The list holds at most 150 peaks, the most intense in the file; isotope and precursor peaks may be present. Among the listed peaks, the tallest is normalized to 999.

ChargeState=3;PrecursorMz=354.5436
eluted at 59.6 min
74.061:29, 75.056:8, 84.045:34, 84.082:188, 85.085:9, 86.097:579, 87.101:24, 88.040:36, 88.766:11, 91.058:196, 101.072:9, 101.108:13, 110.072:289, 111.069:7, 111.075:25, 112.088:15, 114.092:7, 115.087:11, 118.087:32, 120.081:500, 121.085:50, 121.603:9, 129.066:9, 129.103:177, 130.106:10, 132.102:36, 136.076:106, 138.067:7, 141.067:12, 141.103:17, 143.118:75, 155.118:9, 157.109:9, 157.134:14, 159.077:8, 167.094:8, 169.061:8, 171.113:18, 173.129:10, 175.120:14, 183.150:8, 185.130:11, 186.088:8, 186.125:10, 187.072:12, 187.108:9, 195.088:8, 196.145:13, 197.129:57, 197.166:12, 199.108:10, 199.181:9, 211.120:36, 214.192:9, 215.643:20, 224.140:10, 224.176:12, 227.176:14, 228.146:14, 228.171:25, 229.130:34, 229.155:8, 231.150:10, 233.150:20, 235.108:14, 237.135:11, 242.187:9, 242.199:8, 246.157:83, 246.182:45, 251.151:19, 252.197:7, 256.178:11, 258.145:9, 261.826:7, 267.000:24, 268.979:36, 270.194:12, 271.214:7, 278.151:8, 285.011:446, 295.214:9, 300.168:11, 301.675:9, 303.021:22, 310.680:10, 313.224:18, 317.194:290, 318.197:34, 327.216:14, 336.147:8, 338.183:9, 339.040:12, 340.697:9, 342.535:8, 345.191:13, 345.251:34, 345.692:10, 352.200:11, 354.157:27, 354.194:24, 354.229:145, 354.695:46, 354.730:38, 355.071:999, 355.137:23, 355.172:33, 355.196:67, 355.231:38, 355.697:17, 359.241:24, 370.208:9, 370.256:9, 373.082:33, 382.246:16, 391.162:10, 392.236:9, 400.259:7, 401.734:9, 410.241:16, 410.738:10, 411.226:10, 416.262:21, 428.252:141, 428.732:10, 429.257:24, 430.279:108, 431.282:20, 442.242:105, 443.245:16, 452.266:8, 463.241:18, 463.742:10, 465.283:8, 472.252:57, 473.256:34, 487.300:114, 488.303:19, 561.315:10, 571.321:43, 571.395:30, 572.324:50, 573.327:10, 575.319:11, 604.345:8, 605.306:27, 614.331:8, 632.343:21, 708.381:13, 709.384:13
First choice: KLADFGLARA - very strong, 99%
Mass error: +5.7 ppm
Bond coverage: 7 of 9
Stretches of unproven order: K1-L2, R9-A10
Ions assigned: imm L/I (86.097), imm F (120.081), y3 (317.194), imm K-NH3 (84.082), b4 (428.252), y5 (487.300), y4 (430.279), y2 (246.157), int. GL-CO (143.118), imm F 13C (121.085), imm D (88.040), y2-NH3 (229.130), y3 13C (318.197), b4 13C (429.257), imm L/I 13C (87.101), b6 (632.343), y4 13C (431.282), y4 2+ (215.643), y5 13C (488.303), int. GL (171.113), b3 (313.224), b4-H2O (410.241), imm R-NH3 (112.088), y2-H2O (228.146), int. LA-CO (157.134), a1 (101.108), b2-H2O (224.176), int. AD (187.072), b5 (575.319), int. LA (185.130), y3-NH3 (300.168), b4-NH3 (411.226), int. ADFG (391.162), b3-H2O (295.214), imm K-NH3 13C (85.085), a2 (214.192), b2 (242.187), a6 (604.345), int. AD-CO (159.077), b6-H2O (614.331), a4 (400.259)
Further peaks fit a co-eluting peptide: RVADYIVKV/3 at m/z 354.88, with y1 (118.087), y2 (246.182), b2 (256.178), b3 (327.216), y3 (345.251), b4 (442.242), b5 (605.306)

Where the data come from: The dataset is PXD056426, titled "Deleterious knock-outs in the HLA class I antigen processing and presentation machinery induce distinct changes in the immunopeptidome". Sample source (organism): Homo sapiens. Experimental condition: strain: HAP1; material: cultured cells; extract: HLA class I immunopeptides (W6/32 immunoprecipitation). The peptides under study were measured in the absence of a protease digestion step. Instrument: Q Exactive HF, HCD.